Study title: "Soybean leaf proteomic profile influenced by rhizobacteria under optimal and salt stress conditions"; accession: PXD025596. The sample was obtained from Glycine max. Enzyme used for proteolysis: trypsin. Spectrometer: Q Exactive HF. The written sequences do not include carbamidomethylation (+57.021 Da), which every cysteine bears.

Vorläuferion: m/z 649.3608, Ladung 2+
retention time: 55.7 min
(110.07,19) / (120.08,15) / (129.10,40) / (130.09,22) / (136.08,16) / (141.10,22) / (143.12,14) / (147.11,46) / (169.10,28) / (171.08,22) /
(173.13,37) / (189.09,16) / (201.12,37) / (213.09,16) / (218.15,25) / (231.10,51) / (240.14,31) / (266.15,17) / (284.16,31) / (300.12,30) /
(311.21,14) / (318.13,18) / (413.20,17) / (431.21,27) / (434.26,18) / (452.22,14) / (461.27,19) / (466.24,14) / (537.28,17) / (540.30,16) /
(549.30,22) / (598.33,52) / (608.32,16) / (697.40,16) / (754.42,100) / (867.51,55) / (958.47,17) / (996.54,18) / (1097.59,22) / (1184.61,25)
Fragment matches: 147.11 y1 +K | 218.15 y2 +A | 461.27 y5 +ATA | 598.33 y6 +H | 697.40 y7 +V | 754.42 y8 +G | 867.51 y9 +I | 434.26 y9++ | 996.54 y10 +E | 1097.59 y11 +T | 549.30 y11++ | 201.12 b2 +IS | 431.21 b4 +TE | 129.10 y1-H2O | 130.09 y1-NH3 | 540.30 y11-H2O++ | 284.16 b3-H2O | 413.20 b4-H2O | 173.13 a2 | 171.08 internal ST-H2O | 189.09 internal ST | 213.09 internal TE-H2O | 231.10 internal TE | 300.12 internal STE-H2O | 318.13 internal STE | 110.07 immonium H
Suggested sequence: ISTEIGVHATAAK
Probability correct: 0.99
Formula: C56H96N16O19 | Theoretical neutral mass: 1296.7038 Da | Intensity explained: 75% | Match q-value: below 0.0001 | Protein match: Bet v I/Major latex protein domain-containing protein (LOC100500325, C6T1D7) | Organism: Glycine max